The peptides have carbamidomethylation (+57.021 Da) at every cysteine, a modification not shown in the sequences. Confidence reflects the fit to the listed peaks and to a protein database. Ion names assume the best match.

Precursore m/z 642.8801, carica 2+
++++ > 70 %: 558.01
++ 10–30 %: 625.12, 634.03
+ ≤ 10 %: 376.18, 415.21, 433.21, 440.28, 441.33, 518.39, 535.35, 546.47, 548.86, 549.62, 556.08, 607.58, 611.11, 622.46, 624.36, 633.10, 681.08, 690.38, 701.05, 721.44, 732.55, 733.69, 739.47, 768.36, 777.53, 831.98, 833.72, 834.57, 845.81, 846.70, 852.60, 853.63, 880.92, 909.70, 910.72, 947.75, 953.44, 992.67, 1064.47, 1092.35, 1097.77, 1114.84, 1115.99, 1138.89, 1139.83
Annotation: y3 +TQK (376.18), y4 +G (433.21), y5 +I (546.47), y7 +SV (732.55), y11 (1114.84), y11++ (558.01), b8 (739.47), b9 +I (852.60), b10 +G (909.70), y11-H2O++ (548.86), b6-H2O (535.35), b7-H2O (622.46), b8-H2O (721.44), p-H2O++ (634.03), y7 M+1 (733.69), b10 M+1 (910.72), y11 M+1 (1115.99)
Candidate: GIPATLSVIGTQK [99%]
Modifications: none | Molecular formula: C57H101N15O18 | Mass error: +0.6 ppm | Matched intensity: 69% | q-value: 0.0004 | Observed mass: 1283.746 Da

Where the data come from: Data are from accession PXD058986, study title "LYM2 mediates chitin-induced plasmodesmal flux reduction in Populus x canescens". The sample was obtained from Populus tremula x Populus alba. The sample: strain: INRA 717-1B4; material: leaf; extract: chitin bead affinity pull-down, SDS-PAGE gel slice in-gel tryptic digest. Proteolysis was carried out with trypsin. The instrument in this experiment was LTQ Orbitrap Velos. The fragment scans are low resolution (about ±0.5 m/z).